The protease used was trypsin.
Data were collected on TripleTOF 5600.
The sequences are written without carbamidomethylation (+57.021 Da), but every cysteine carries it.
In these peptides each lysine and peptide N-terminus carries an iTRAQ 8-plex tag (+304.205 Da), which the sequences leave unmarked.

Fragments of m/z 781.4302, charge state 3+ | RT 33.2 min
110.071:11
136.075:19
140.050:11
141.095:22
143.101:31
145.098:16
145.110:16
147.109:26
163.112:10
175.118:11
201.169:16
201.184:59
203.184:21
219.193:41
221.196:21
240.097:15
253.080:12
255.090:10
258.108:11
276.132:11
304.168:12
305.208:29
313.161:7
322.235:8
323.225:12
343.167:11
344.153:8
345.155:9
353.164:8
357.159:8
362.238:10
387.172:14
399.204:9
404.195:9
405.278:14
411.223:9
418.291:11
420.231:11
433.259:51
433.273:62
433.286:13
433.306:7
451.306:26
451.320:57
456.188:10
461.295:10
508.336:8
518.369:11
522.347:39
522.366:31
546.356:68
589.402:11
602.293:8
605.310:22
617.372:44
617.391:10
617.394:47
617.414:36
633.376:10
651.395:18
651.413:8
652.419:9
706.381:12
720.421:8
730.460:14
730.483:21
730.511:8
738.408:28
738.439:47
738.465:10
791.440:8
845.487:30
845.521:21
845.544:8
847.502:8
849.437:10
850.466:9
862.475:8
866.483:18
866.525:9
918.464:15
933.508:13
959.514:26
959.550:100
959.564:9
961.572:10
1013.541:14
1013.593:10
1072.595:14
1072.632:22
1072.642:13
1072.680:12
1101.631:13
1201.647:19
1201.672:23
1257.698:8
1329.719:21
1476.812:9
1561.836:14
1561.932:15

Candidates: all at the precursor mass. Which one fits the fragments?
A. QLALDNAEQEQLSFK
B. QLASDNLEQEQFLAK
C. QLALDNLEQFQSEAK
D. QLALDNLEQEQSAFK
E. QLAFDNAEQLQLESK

Candidate C: QLALDNLEQFQSEAK.

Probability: 99%
Fragment annotation:
ion	m/z
b6	959.55
b2	546.36
b1	433.27
y1	451.32
y4	738.44
y2	522.35
b5	845.49
b8	1201.67
b7	1072.63
b4	730.48
b9	1329.72
y5	866.48
y3	651.40
y6	1013.54
a1	405.28
a3	589.40
a2	518.37
b3	617.39
y3-H2O	633.38
b10	1476.81
int QFQ	404.20
y4-H2O	720.42
y1-H2O	433.31